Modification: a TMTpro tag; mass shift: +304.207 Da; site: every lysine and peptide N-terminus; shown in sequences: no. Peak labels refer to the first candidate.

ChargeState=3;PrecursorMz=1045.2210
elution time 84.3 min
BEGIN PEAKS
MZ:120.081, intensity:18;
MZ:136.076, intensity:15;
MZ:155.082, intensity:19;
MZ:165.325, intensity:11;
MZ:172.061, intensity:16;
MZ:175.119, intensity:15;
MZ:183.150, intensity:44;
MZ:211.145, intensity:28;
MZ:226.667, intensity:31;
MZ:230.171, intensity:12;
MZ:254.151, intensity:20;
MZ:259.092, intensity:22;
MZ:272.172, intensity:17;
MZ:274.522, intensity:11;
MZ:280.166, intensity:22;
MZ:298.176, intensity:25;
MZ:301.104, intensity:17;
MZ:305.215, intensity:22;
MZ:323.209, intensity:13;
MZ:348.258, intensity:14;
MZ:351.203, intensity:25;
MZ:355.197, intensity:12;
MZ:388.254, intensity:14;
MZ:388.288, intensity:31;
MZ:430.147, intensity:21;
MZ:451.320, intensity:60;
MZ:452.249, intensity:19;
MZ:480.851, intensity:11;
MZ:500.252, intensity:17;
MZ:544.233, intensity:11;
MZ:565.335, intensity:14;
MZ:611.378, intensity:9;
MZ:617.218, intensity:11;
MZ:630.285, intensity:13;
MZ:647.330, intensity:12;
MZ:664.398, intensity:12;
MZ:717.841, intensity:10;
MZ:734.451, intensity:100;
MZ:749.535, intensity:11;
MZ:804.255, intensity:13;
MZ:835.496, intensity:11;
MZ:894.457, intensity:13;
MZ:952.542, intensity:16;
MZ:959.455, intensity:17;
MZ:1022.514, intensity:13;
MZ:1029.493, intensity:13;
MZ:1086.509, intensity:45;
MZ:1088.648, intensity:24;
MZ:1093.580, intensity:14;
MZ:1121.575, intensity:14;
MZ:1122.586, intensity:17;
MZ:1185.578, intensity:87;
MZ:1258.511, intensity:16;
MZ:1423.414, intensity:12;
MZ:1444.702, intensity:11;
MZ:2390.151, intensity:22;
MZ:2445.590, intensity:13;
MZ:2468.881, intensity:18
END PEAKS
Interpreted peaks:
- immonium F, 120.08
- immonium Y, 136.08
- int GVP, 254.15
- int PIS-H2O, 280.17
- int PIS, 298.18
- cleaved tag, 305.22
- int TPGV, 355.20
- y1+, 451.32
- b1+, 452.25
- int PISAM, 500.25
- b2+, 565.34
- b3-CH4SO+, 664.40
- y3+, 734.45
- y4+, 835.50
- b5-CH4SO+, 894.46
- b7-CH4SO+, 1022.51
- b6+, 1029.49
- b7+, 1086.51
- y7+, 1088.65
- b8-CH4SO+, 1121.58
- b8-CH4SO+ 13C, 1122.59
- b8+, 1185.58
Suggested sequence: M[Oxidation]LYDDAGVPISAMFITPGVTPWK (0.90)
Modifications: oxidation on M1; Theoretical neutral mass: 3132.6525 Da; Bond coverage: 9 of 22; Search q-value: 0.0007; Measured neutral mass: 3132.641 Da; Residues the ladder does not order: Y3-A6, P9-T16, P17-V19, P21-W22

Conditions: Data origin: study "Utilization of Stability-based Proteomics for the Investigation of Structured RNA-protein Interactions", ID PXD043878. The sample under study is from Homo sapiens. Sample conditions: strain: LNCaP; material: nuclear lysate. Digestion enzyme: trypsin. The spectra come from Orbitrap Exploris 480, and fragmentation was by HCD.